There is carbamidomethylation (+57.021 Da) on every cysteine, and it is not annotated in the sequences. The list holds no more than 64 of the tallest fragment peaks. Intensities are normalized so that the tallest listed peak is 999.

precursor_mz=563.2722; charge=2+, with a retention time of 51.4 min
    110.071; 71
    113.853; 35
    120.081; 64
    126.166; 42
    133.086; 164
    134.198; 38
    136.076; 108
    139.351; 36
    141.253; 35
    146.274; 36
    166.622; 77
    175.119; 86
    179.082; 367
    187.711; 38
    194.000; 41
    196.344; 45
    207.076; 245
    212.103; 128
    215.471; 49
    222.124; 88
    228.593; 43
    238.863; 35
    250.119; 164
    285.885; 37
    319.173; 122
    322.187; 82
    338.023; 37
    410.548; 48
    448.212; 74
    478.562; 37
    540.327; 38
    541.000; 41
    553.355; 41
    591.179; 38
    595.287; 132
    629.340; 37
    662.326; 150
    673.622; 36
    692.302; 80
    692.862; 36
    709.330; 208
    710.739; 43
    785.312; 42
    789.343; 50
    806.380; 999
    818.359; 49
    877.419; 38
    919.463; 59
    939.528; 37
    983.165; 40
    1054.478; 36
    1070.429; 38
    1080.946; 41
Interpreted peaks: 175.119 is y1 +R | 319.173 is y3 +SG | 448.212 is y4 +E | 595.287 is y5 +F | 709.330 is y6 +N | 806.380 is y7 +P | 919.463 is y8 +I | 207.076 is b1 +[Carbamyl]-Y | 692.302 is y6-NH3 | 179.082 is a1 | 212.103 is internal PN | 120.081 is immonium F | 136.076 is immonium Y
First choice: [Carbamyl]-YIPNFESGR (confident, 99%)
Mods: carbamylation on the N-terminus
Chemical formula: C50H72N14O16
Precursor mass error: +4.2 ppm
Matched intensity: 56%
Bonds covered: 7 of 8
Organism: Homo sapiens
Observed mass: 1124.530 Da

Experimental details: The sample was sourced from Homo sapiens. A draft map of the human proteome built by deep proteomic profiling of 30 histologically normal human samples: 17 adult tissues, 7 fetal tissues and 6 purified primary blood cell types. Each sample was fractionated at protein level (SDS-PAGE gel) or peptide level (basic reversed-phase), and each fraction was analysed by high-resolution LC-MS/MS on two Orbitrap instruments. Recorded for this sample: clinical group: histologically normal; time: adult; material: kidney; extract: basic reversed-phase peptide fractionation; method: basic reversed-phase fractionation, LTQ Orbitrap Velos; fraction: 10. Fragment ions were generated by HCD.